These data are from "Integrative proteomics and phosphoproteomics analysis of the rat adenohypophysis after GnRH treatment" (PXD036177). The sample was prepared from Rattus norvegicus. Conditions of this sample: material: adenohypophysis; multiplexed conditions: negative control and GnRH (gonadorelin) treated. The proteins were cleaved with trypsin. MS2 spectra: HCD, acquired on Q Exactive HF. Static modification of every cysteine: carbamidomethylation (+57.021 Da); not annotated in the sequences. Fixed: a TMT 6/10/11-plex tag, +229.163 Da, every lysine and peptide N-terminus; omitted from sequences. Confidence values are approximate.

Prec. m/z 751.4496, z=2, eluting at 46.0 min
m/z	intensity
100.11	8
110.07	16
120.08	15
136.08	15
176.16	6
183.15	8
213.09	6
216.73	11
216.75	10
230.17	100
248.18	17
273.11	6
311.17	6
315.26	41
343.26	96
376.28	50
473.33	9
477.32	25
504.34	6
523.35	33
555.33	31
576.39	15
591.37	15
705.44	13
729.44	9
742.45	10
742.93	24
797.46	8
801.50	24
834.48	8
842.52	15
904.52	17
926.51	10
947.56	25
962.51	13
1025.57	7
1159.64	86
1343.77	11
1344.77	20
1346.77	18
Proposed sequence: LPDLEEVTK
Reliability: high
PTMs: only the fixed ones
Elemental formula: C62[13C]8H118N12[15N]2O21
Calculated mass: 1500.8805 Da
Error: +2.8 ppm
Cleavages seen: 7 of 8
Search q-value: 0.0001
From protein: Deoxyribonuclease-2-alpha (Dnase2, Q9QZK8)
Species: Rattus norvegicus
Order taken from the database: P2-D3
Peak annotations: tag ion 230.17, b1 343.26, y8 1159.64, y1 376.28, a1 315.26, b3 555.33, y6 947.56, y2 477.32, precursor-NH3²⁺ 742.93, y3 576.39, y4 705.44, b6 926.51, y5 834.48, b5 797.46, b7 1025.57, int. PD 213.09